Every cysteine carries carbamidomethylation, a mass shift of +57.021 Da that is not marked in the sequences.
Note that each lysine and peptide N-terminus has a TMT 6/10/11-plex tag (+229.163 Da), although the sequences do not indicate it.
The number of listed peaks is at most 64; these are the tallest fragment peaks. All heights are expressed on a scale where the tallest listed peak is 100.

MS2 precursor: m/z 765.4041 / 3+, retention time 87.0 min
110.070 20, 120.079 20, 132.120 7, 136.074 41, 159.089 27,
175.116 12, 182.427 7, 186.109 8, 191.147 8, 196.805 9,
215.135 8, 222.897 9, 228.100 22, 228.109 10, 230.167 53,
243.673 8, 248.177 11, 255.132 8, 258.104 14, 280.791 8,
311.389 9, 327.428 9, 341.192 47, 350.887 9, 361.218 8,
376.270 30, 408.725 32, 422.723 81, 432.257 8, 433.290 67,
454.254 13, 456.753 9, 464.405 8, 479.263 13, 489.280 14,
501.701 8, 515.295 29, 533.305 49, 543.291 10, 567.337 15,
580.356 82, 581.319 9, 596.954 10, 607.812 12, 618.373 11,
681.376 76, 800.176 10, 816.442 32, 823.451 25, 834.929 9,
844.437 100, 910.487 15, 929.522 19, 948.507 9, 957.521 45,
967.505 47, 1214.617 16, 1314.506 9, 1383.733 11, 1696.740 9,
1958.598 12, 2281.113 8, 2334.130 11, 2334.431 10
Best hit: HSLNYIQEIGSGWFGK (confident)
Modified residues: only the fixed ones; Precursor error: -15.5 ppm; Matched intensity: 67%; Protein match: Serine/threonine-protein kinase LMTK2 (Lmtk2, Q3TYD6); Location: 134-149; Organism: Mus musculus; Precursor neutral mass: 2293.190 Da
Labelled peaks: 110.070 (Imm-H); 120.079 (Imm-F); 136.074 (Imm-Y); 159.089 (Imm-W); 230.167 (cleaved tag); 258.104 (QE internal); 341.192 (b4++); 376.270 (y1); 422.723 (b5++); 433.290 (y2); 454.254 (b2); 479.263 (b6++); 543.291 (b7++); 567.337 (b3); 580.356 (y3); 607.812 (b8++); 681.376 (b4); 816.442 (a5); 823.451 (y5); 844.437 (b5); 910.487 (y6); 929.522 (a6); 957.521 (b6); 967.505 (y7); 1214.617 (b8)

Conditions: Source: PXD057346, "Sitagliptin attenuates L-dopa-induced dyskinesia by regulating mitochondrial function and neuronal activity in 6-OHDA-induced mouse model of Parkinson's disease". The sample analysed here came from Mus musculus. Conditions of this sample: run type: fraction series; material: striatum; mixed conditions: vehicle + L-dopa and sitagliptin + L-dopa; fraction: fraction 01. The digest was prepared with trypsin. Measured on Orbitrap Exploris 240 (HCD).